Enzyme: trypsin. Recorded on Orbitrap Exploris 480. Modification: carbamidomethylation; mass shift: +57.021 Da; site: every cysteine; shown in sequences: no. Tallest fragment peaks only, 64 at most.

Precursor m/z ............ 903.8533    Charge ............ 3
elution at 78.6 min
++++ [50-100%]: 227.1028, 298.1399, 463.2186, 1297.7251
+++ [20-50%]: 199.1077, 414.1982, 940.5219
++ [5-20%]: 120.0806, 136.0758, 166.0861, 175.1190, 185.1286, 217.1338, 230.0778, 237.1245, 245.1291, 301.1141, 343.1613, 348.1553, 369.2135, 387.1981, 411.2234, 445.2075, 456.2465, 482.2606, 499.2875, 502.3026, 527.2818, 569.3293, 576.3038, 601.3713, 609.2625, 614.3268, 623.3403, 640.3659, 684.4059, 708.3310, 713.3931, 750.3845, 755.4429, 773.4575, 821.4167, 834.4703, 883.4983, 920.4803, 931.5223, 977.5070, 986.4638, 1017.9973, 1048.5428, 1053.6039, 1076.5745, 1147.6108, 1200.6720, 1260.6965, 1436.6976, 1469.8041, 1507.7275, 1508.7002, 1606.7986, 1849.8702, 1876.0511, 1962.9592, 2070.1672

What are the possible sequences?
1. ILDNIAPPPPLVTAPFIGGIVNLPDR [99%]

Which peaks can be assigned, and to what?
| m/z | ion |
|---|---|
| 1297.73 | y12+ |
| 940.52 | y9+ |
| 414.20 | int. DNIA |
| 2070.17 | y20+ |
| 1876.05 | y18+ |
| 931.52 | b9+ |
| 883.50 | y8+ |
| 456.25 | b4+ |
| 1053.60 | y10+ |
| 640.37 | b6+ |
| 120.08 | immonium F |
| 502.30 | int. PPPPL |
| 713.39 | y6+ |
| 623.34 | b6-NH3+ |
| 343.16 | int. LDN |
| 834.47 | b8+ |
| 1200.67 | y11+ |
| 175.12 | y1+ |
| 569.33 | b5+ |
| 387.20 | y3+ |
| 601.37 | int. PPPPLV |
| 369.21 | int. VTAP |
| 1469.80 | y14+ |
| 614.33 | y5+ |

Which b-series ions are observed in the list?
b4, b5, b6, b8 and b9.